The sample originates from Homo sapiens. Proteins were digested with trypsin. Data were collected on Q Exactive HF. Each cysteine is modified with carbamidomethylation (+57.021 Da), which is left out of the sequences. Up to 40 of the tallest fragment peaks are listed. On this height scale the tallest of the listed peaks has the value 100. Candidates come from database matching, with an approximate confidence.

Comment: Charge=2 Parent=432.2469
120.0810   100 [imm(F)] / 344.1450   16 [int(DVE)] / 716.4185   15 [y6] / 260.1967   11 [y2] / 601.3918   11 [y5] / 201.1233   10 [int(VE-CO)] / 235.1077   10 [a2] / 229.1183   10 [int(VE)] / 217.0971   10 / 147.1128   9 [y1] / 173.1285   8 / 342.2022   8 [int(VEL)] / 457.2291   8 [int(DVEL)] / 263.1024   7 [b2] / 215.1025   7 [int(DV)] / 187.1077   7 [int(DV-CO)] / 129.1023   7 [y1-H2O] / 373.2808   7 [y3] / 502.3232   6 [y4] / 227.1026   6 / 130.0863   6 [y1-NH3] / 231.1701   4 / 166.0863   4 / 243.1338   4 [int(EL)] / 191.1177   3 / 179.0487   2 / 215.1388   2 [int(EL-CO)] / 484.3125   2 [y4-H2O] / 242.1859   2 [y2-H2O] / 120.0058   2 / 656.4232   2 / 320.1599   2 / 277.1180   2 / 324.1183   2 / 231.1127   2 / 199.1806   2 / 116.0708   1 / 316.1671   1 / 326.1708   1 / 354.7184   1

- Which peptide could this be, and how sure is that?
  1. FDVELLK | 99%

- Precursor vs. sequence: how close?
  The calculated m/z comes out at 432.2473, for an error of -0.9 ppm.

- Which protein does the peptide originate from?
  Peptidyl-prolyl cis-trans isomerase FKBP1A (FKBP1A, P62942), residues 100 to 106; the same sequence is also encoded elsewhere (other genes: 1).